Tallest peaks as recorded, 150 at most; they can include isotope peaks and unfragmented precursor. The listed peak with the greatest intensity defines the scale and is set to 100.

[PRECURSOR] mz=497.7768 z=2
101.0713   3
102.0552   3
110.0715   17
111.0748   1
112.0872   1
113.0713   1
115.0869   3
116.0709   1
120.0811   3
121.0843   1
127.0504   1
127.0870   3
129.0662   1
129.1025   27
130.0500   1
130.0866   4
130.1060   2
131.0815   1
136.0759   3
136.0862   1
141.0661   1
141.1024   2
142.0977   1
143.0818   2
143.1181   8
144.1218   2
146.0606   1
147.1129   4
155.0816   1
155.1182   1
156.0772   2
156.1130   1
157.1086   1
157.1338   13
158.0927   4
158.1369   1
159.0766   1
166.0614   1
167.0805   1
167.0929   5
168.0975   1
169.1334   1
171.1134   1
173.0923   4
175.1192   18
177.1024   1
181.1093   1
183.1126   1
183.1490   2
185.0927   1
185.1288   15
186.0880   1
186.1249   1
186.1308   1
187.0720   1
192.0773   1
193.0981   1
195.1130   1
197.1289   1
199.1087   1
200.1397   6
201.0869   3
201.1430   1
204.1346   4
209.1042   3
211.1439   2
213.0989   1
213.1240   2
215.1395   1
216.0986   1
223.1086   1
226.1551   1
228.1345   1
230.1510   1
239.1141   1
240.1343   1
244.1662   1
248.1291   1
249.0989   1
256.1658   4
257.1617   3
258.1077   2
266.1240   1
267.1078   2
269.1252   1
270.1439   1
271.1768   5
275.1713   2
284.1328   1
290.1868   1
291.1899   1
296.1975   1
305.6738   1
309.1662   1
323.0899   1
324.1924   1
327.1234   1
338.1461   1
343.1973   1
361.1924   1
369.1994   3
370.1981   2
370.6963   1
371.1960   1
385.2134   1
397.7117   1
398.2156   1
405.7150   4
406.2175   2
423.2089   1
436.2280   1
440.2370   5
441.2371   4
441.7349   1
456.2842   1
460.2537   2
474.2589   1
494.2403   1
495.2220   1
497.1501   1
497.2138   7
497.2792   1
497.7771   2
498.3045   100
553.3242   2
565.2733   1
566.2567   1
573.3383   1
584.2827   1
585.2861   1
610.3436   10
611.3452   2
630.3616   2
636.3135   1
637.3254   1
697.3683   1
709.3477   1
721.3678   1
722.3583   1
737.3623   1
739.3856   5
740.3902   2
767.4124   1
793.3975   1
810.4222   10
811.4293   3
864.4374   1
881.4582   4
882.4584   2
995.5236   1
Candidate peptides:
1. LAAEGLAH[Carbamidomethyl]R (90%)
PTMs: carbamidomethylation on H8 | Precursor error: +3.5 ppm | Explained intensity: 40% | Cleavages seen: 8 of 8 | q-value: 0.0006 | Precursor neutral mass: 993.539 Da
Assignments:
m/z 102.0552: imm E
m/z 110.0715: imm H
m/z 111.0748: imm H isotope
m/z 112.0872: imm R-NH3
m/z 115.0869: int(AA-CO)
m/z 143.0818: int(AA)
m/z 143.1181: int(GL-CO)
m/z 144.1218: int(GL-CO) isotope
m/z 157.1086: y1-H2O
m/z 157.1338: a2
m/z 158.0927: y1-NH3
m/z 158.1369: a2 isotope
m/z 159.0766: int(EG-CO)
m/z 171.1134: int(GL)
m/z 173.0923: int(AE-CO)
m/z 175.1192: y1
m/z 185.1288: b2
m/z 186.1308: b2 isotope
m/z 187.0720: int(EG)
m/z 201.0869: int(AE)
m/z 256.1658: b3
m/z 258.1077: int(AEG)
m/z 266.1240: int(AH[Carbamidomethyl])
m/z 305.6738: y5^2+
m/z 361.1924: y6-H2O^2+
m/z 369.1994: y2
m/z 370.1981: y6^2+
m/z 370.6963: y6^2+ isotope
m/z 371.1960: int(AEGL)
m/z 405.7150: y7^2+
m/z 406.2175: y7^2+ isotope
m/z 423.2089: y3-NH3
m/z 436.2280: int(GLAH[Carbamidomethyl])
m/z 440.2370: y3
m/z 497.7771: p^2+
m/z 553.3242: y4
m/z 610.3436: y5
m/z 611.3452: y5 isotope
m/z 721.3678: y6-H2O
m/z 722.3583: y6-NH3
m/z 739.3856: y6
m/z 740.3902: y6 isotope
m/z 793.3975: y7-NH3
m/z 810.4222: y7
m/z 811.4293: y7 isotope
m/z 864.4374: y8-NH3
m/z 881.4582: y8
m/z 882.4584: y8 isotope

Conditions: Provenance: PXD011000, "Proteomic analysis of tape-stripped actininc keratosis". Sample source (organism): Homo sapiens. The sample: material: skin stratum corneum (tape strip); clinical group: actinic keratosis lesion. The digest was prepared with trypsin. The measurements used Q Exactive as the mass spectrometer and HCD for fragmentation.